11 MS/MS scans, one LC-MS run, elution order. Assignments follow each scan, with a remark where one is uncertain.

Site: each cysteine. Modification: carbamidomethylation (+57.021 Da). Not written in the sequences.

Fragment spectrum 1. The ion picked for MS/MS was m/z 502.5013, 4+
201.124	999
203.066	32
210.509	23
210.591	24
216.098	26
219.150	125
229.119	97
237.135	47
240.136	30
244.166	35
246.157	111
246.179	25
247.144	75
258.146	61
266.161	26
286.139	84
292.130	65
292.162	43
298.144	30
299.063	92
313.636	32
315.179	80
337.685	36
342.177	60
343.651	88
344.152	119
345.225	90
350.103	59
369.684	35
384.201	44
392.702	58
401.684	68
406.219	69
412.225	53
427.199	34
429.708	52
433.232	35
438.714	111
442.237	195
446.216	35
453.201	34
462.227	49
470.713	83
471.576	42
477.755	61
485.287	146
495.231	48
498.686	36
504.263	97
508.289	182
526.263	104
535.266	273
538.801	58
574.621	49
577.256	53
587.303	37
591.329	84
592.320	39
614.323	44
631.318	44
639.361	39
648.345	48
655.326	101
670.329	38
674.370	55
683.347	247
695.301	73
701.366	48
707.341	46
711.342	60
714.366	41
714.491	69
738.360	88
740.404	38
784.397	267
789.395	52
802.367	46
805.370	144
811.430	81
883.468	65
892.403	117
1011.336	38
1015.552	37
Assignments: {"y2": 246.179, "y6": 674.370, "y6++": 337.685, "y7": 811.430, "y7++": 406.219, "y9++": 538.801, "y12++": 738.360, "y14+++": 574.621, "b3": 286.139, "y10-H2O++": 587.303, "a3": 258.146}
Proposed peptides:
- GEVFVHM[+15.9949]DHKHVEEAVK, probability 0.45
Probable co-eluting peptide: SDM[+15.9949]M[+15.9949]YVAR, 2+, precursor 502.71. Ions: b2 203.066, y2 246.157, y3 345.225, b3 350.103, y4 508.289, y5 655.326

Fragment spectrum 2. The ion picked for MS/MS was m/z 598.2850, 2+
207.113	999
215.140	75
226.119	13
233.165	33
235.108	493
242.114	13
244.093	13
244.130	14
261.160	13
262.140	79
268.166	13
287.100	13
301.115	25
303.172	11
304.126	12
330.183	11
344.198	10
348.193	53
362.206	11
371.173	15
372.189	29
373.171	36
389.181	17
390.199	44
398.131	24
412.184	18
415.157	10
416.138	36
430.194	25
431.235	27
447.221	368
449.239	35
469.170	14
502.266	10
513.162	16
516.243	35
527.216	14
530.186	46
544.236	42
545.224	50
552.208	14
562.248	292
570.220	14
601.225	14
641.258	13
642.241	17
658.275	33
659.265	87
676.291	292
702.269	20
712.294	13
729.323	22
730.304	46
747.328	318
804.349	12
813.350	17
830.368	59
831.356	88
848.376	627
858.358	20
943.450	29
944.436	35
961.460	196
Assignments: {"y2": 262.140, "y6": 676.291, "y7++": 389.181, "y8": 848.376, "y9": 961.460, "b2": 235.108, "b3": 348.193, "y2-H2O": 244.130, "y6-H2O": 658.275, "y6-NH3": 659.265, "y8-H2O": 830.368, "y8-NH3": 831.356, "y9-H2O": 943.450, "y9-NH3": 944.436, "b3-H2O": 330.183, "b5-H2O": 502.266, "a2": 207.113, "int. YIAT": 449.239}
Proposed peptides:
- AYIATGEPMDK, probability 0.45

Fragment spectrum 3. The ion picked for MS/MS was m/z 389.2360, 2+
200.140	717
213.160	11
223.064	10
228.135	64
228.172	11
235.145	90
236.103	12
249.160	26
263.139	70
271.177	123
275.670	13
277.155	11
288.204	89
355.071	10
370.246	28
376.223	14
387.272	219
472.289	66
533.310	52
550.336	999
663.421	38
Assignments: none
Proposed peptides: no reliable match

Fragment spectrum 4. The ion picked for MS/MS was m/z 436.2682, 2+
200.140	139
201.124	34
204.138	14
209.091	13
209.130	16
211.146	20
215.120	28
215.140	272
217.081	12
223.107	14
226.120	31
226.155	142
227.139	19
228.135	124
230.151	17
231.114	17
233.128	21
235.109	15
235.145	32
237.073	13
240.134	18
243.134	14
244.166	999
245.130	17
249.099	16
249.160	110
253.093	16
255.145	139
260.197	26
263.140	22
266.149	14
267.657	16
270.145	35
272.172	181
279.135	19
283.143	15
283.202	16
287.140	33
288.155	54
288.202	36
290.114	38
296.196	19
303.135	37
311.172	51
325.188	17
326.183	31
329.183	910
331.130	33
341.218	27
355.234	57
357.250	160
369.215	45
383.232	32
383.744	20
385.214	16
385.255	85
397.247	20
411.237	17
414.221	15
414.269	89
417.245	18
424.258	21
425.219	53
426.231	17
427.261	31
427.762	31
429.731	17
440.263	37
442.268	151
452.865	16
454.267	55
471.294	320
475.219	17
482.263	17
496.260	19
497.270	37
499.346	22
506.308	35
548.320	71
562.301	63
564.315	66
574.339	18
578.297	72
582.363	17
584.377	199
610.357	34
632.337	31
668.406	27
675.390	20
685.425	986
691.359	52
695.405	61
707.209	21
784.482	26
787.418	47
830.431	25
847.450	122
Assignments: {"y2": 244.166, "y3": 357.250, "y4": 471.294, "y5": 584.377, "y6": 685.425, "b3": 288.155, "y2-H2O": 226.155, "y2-NH3": 227.139, "y4-NH3": 454.267, "y7-H2O++": 383.744, "b3-H2O": 270.145, "b4-H2O": 383.232, "b5-H2O": 497.270, "b6-H2O": 610.357, "precursor-H2O++": 427.261, "int. IN-CO": 200.140, "int. VT": 201.124, "int. LP": 211.146, "int. TI": 215.140, "int. IN": 228.135, "int. TIN-H2O": 311.172, "int. NLP": 325.188, "int. TIN": 329.183, "int. INL": 341.218, "int. TINL": 442.268, "precursor-H2O++ M+1": 427.762}
Proposed peptides:
- SVTINLPK, probability 0.98

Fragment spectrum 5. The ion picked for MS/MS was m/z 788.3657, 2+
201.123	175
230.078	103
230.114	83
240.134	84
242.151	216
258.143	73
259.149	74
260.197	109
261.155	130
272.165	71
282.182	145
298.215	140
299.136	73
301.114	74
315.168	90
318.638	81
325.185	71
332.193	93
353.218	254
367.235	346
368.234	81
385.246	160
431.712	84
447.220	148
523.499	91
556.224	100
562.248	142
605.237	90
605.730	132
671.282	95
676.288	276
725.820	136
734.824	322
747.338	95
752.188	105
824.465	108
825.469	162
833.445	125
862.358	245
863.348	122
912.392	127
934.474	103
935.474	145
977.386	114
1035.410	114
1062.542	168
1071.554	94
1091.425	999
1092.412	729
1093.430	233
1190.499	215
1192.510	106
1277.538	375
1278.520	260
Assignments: {"y2": 261.155, "y3": 332.193, "y4": 447.220, "y5": 562.248, "y6": 676.288, "y8": 862.358, "y9": 977.386, "y11": 1091.425, "y12": 1190.499, "y13": 1277.538, "b3": 298.215, "b4": 385.246, "y3-NH3": 315.168, "b4-H2O": 367.235, "int. GGD": 230.078, "int. ADN": 301.114}
Proposed peptides:
- ALLSVGGDADNDDANK at M+1, probability 0.90

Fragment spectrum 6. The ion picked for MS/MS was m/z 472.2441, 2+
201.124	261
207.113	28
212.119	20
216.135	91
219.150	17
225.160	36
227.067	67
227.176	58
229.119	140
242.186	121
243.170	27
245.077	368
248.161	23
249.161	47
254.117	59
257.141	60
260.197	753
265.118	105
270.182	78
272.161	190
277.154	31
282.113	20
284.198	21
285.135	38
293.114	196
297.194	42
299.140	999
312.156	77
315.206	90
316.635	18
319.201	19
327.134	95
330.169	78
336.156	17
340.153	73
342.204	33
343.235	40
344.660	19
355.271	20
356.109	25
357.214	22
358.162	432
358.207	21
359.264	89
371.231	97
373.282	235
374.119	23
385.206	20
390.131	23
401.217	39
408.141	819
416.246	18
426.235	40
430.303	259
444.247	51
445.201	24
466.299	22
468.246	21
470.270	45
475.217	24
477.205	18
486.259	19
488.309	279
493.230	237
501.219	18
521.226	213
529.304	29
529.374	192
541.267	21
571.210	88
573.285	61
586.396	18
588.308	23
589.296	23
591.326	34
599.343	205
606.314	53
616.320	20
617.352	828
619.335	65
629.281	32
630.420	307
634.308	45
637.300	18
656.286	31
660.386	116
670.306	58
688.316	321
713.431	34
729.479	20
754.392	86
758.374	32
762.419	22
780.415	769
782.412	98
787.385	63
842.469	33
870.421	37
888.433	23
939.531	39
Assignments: {"y2": 260.197, "y3": 373.282, "y4": 488.309, "y5": 617.352, "y6": 780.415, "b2": 327.134, "b4": 571.210, "y2-H2O": 242.186, "y2-NH3": 243.170, "y3-H2O": 355.271, "y5-H2O": 599.343, "a2": 299.140, "int. EDI-H2O": 340.153, "int. DIL": 342.204, "int. EDI": 358.162, "int. YED-H2O": 390.131, "int. YED": 408.141, "int. YEDI": 521.226}
Proposed peptides:
- YYEDILK, probability 0.85
Probable co-eluting peptide: SKVEEDVTVAVLK, 3+, precursor 472.94. Ions: b2 216.135, b3 315.206, y3 359.264, y4 430.303, b4 444.247, y5 529.374, b5 573.285, y6 630.420, b6 688.316, b7 787.385, b8 888.433

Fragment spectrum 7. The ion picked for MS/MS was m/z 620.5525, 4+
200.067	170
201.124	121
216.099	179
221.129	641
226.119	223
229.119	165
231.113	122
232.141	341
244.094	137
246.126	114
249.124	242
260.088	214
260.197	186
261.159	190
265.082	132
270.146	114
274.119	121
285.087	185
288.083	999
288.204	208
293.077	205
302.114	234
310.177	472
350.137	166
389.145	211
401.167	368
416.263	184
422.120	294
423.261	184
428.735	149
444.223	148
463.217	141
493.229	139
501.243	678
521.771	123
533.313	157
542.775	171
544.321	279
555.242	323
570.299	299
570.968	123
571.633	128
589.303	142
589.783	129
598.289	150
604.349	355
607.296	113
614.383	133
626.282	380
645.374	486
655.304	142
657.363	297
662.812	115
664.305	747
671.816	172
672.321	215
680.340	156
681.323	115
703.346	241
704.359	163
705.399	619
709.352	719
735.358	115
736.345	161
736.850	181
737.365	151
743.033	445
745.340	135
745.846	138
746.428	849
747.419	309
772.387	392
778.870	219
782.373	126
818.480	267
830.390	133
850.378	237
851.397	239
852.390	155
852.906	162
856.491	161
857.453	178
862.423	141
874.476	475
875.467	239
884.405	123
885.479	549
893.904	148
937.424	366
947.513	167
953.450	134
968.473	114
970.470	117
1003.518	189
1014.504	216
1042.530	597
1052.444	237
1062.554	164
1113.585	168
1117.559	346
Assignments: none
Proposed peptides: none found

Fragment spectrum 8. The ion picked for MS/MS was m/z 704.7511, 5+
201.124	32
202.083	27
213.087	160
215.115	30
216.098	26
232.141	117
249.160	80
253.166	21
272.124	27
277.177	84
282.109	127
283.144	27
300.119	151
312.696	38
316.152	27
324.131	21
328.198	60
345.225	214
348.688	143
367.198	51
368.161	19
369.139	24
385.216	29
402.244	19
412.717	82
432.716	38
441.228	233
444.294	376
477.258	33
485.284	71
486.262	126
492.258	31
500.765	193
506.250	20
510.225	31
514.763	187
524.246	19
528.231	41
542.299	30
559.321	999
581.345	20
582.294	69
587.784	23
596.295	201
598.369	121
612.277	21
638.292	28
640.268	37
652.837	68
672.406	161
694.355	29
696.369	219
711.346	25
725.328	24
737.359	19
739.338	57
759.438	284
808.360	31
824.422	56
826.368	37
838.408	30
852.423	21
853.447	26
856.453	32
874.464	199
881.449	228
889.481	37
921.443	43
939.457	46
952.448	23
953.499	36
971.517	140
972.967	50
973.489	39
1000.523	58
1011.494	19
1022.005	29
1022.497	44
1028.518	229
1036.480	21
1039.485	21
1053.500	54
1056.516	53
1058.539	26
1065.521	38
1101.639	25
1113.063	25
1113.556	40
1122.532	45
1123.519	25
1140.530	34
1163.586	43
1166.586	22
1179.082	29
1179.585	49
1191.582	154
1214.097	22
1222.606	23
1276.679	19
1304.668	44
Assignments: none
Proposed peptides: no peptide assigned

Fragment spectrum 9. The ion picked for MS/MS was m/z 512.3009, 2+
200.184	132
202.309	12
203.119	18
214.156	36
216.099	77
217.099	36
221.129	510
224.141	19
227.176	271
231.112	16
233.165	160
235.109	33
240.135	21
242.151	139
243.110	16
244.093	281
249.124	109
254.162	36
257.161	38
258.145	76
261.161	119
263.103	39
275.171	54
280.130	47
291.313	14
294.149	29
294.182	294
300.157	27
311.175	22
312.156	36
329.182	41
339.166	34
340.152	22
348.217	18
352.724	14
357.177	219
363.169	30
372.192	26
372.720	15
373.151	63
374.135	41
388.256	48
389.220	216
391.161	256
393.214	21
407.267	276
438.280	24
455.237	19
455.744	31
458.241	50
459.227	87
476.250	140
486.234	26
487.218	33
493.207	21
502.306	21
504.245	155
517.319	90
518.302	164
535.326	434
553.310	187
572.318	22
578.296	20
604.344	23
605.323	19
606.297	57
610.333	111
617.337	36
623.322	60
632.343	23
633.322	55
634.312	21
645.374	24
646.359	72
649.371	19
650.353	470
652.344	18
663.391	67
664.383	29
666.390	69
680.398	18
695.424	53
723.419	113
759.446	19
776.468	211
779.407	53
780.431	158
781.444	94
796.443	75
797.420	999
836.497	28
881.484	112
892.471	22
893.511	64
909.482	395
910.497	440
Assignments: none
Proposed peptides: no peptide assigned

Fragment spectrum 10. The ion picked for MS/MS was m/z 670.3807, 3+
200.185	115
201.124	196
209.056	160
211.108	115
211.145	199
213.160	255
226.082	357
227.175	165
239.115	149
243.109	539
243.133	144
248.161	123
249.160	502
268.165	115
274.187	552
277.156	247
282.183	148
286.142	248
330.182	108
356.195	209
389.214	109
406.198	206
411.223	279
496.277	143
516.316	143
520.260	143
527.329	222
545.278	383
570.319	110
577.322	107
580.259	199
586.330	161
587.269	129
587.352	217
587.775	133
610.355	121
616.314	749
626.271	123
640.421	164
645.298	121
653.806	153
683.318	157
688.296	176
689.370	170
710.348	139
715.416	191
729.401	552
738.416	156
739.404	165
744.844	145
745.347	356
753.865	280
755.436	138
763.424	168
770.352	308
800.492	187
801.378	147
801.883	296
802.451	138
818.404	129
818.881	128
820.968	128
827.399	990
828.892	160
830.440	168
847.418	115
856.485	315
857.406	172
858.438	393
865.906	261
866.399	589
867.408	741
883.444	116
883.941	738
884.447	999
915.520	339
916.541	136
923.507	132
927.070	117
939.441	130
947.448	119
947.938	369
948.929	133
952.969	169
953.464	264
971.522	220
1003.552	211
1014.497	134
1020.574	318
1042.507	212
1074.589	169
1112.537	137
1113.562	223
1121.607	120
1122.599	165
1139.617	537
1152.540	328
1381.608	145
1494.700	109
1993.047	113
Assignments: none
Proposed peptides: no peptide assigned

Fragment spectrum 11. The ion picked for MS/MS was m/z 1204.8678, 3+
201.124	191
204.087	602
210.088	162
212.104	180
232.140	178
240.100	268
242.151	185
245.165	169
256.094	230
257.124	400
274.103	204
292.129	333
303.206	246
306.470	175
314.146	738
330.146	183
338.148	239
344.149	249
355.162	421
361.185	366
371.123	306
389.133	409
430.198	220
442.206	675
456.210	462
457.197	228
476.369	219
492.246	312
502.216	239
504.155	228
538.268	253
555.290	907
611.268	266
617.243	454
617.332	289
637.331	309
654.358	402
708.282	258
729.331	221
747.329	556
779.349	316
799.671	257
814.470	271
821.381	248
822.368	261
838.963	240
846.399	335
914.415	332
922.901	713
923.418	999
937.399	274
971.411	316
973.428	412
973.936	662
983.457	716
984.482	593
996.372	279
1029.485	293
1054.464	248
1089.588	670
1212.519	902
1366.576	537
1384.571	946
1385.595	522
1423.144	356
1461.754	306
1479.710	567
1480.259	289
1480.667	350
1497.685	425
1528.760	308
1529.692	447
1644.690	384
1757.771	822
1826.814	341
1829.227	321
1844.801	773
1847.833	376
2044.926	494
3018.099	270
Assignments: none
Proposed peptides: no reliable match

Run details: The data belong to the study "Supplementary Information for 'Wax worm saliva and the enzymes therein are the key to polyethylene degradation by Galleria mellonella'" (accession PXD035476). Sampled organism(s): Galleria mellonella. Saliva diluted in Tris-Cl/NaCl/DTT/glycerol buffer; tryptic peptides separated on Easy-nLC 1000 with PepMap C18 (15 cm), 60 min gradient; Q Exactive HF, data-dependent top-15 HCD, positive mode; Sequest/Proteome Discoverer search. Conditions of this sample: material: saliva; time: larva; medium: beeswax. The peptides come from proteins digested with trypsin. Which instrument? Q Exactive HF.